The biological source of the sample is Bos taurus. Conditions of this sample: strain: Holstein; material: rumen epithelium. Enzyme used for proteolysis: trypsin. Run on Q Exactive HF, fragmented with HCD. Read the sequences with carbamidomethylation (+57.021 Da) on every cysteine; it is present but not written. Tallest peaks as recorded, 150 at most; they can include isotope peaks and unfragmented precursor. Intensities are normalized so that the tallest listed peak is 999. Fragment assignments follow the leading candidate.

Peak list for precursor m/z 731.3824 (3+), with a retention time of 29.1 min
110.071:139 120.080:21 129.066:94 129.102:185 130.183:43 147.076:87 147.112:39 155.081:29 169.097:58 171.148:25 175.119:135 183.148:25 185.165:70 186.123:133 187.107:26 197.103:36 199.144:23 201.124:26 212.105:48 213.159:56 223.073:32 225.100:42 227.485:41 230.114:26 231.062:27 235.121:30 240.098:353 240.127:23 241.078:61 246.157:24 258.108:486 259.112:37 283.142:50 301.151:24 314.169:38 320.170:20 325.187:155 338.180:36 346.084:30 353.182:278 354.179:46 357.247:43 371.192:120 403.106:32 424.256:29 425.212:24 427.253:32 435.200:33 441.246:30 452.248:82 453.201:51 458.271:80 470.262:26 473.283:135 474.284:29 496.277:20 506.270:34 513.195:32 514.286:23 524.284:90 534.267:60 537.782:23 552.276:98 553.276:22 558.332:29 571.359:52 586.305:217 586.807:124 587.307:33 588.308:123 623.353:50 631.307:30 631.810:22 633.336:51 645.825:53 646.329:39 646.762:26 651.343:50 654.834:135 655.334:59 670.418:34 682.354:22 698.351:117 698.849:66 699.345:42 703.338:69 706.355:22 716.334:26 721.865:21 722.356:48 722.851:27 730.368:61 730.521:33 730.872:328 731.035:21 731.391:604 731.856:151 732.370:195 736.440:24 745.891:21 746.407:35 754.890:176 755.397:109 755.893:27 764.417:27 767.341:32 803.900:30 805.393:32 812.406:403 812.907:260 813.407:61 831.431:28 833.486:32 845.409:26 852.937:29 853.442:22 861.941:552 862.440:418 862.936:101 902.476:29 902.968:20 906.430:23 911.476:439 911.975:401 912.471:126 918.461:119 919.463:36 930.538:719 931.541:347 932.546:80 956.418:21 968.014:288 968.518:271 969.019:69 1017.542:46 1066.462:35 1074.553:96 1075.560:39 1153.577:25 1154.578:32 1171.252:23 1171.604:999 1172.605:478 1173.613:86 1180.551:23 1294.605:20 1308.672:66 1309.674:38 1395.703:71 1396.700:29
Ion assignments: 175.119 y1 +R, 246.157 y2 +A, 473.283 y4 +QV, 588.308 y5 +D, 703.338 y6 +D, 831.431 y7 +K, 918.461 y8 +S, 1017.542 y9 +V, 1074.553 y10 +G, 537.782 y10^2, 1171.604 y11 +P, 586.305 y11^2, 1308.672 y12 +H, 654.834 y12^2, 1395.703 y13 +S, 698.351 y13^2, 754.890 y14^2 +L, 812.406 y15^2 +D, 861.941 y16^2 +V, 911.476 y17^2 +V, 968.014 y18^2 +I, 258.108 b2 +EQ, 371.192 b3 +I, 470.262 b4 +V, 1154.578 y11-NH3, 645.825 y12-H2O^2, 745.891 y14-H2O^2, 803.900 y15-NH3^2, 852.937 y16-H2O^2, 902.476 y17-H2O^2, 240.098 b2-H2O, 241.078 b2-NH3, 353.182 b3-H2O, 452.248 b4-H2O, 230.114 a2, 155.081 int. PG, 169.097 int. VS-H2O, 171.148 int. VV-CO, 185.165 int. IV-CO, 187.107 int. VS, 197.103 int. SH-CO, 199.144 int. VV, 201.124 int. LS, 213.159 int. IV, 225.100 int. SH, 231.062 int. DD, 235.121 int. HP, 314.169 int. VVD, 320.170 int. LSH-H2O, 338.180 int. LSH, 427.253 int. IVVD, 110.071 imm H, 259.112 b2 M+1, 474.284 y4 M+1, 586.807 y11^2 M+1, 587.307 y11^2 M+2, 646.329 y12-H2O^2 M+1, 655.334 y12^2 M+1, 698.849 y13^2 M+1, 699.345 y13^2 M+2, 755.397 y14^2 M+1, 755.893 y14^2 M+2, 812.907 y15^2 M+1, 813.407 y15^2 M+2, 853.442 y16-H2O^2 M+1, 862.440 y16^2 M+1, 862.936 y16^2 M+2, 911.975 y17^2 M+1, 912.471 y17^2 M+2, 919.463 y8 M+1, 968.518 y18^2 M+1, 969.019 y18^2 M+2, 1075.560 y10 M+1, 1172.605 y11 M+1, 1173.613 y11 M+2, 1309.674 y12 M+1, 1396.700 y13 M+1
Proposed peptide: EQIVVDLSHPGVSKDDQVAR - secure, 99%
Chemical formula: C93H154N28O33 | Monoisotopic mass: 2191.1233 Da | Precursor mass error: +0.9 ppm | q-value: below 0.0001 | Taxon: Bos taurus | Measured neutral mass: 2191.125 Da | Residues whose order the peaks leave open: E1-Q2, Q17-V18